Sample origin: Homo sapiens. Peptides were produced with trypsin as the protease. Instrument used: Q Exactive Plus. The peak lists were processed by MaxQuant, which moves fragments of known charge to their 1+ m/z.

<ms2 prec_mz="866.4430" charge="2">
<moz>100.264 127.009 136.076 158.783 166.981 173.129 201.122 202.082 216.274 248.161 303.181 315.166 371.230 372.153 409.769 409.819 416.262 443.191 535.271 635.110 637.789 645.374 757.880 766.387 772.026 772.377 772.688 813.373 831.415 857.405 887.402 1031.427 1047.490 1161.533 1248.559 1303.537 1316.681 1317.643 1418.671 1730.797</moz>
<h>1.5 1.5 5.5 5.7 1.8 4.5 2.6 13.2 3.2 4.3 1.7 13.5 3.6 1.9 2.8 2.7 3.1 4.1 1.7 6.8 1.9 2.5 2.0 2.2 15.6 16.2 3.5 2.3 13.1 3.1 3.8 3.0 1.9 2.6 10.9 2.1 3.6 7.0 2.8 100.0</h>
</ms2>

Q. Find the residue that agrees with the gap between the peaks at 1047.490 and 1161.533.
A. For a gap of 114.043, the match is asparagine (N), with residue mass 114.043.

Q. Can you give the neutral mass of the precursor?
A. (m/z − 1.00728) × 2 = 1730.871 Da.

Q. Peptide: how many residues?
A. 17 amino acid residues.

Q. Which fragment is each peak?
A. {"y2 +TK": 248.161, "y8": 831.415, "y10 +SE": 1047.490, "y11 +N": 1161.533, "y12 +S": 1248.559, "y14 +GL": 1418.671, "y15^2 +L": 766.387, "b2 +SL": 201.122, "b4 +LG": 371.230, "y15-NH3^2": 757.880, "a2": 173.129}

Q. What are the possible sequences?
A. SLLGLSNSEPNGSVETK (very high)

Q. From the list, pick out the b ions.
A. b2 and b4.

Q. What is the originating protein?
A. Striatin-3 (STRN3, Q13033), residues 202 to 218.

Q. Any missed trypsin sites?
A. It has none.

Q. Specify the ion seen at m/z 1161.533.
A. The peak at m/z 1161.533 is y11: the last 11 residues (NSEPNGSVETK), charge 1+.